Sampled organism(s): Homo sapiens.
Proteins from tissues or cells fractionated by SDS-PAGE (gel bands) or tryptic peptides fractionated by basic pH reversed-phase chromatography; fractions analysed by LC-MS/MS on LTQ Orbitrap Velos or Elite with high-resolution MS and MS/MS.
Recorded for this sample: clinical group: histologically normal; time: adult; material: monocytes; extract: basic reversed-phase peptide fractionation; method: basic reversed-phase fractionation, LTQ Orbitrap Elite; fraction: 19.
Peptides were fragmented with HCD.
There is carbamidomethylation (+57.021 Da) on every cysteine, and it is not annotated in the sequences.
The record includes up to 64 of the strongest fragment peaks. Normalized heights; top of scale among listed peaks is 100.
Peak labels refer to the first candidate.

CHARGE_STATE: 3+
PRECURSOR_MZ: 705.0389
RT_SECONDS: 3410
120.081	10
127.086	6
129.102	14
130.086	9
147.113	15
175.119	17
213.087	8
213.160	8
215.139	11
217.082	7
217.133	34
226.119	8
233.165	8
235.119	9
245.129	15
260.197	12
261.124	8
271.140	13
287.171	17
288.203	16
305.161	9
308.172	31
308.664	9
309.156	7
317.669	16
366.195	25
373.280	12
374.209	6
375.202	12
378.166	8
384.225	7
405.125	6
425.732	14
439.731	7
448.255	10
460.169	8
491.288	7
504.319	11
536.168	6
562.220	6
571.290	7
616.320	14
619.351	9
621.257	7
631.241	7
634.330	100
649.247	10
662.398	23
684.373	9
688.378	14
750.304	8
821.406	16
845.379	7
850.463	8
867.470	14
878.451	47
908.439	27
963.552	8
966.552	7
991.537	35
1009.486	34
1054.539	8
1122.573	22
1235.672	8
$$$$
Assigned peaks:
147.113,y1+
260.197,y2+
373.280,y3+
504.319,y4+
619.351,y5+
821.406,y7+
908.439,y8+
1009.486,y9+
1122.573,y10+
308.172,b3+
634.330,b6+
317.669,b6++
366.195,b7++
878.451,b8+
439.731,b8++
991.537,b9+
129.102,y1-H2O+
130.086,y1-NH3+
616.320,b6-H2O+
308.664,b6-H2O++
309.156,b6-NH3++
215.139,internal LT
217.133,internal PF-CO
226.119,internal QP
235.119,internal HP
245.129,internal PF
405.125,internal SSDD
571.290,internal PTQPF
684.373,internal PTQPFI
120.081,immonium F
Proposed sequence: AVHPTQPFILTSSDDMLIK
Confidence: 0.99
Modifications: none; Formula: C95H153N23O29S; Intensity explained: 64%; From protein: Coatomer subunit beta' (COPB2, P35606); Position in protein: 106-124; Precursor neutral mass: 2112.095 Da